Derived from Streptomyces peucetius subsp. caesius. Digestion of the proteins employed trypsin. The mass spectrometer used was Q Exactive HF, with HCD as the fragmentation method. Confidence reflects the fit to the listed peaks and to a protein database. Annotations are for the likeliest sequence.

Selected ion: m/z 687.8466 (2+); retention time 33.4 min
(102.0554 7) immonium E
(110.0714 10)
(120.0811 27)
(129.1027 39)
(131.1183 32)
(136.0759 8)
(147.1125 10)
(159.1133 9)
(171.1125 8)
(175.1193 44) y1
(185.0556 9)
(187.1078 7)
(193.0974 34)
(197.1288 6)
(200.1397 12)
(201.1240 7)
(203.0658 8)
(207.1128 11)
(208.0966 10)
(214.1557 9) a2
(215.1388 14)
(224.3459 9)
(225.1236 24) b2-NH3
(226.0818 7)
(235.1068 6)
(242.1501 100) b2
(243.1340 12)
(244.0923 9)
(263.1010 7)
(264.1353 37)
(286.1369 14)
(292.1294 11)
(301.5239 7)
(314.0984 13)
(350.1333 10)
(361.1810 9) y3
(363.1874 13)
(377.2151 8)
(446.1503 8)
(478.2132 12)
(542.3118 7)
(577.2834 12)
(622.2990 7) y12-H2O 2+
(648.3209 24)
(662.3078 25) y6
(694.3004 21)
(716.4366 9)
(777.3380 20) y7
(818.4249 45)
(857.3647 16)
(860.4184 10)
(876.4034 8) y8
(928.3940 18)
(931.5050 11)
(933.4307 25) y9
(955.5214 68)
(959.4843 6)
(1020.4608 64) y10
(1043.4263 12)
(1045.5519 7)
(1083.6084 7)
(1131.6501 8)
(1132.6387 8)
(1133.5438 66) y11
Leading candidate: IQISGVDTAEADR (prob. 0.99)
PTMs: none; Precursor error: -0.0 ppm; Matched intensity: 36%; Cleavages seen: 8 of 12; Protein: Protein-export membrane protein SecF (secF, A0ABY6I2W2); Position in protein: 95-107; Measured neutral mass: 1373.679 Da; Order taken from the database: I1-Q2, T8-E10, A11-D12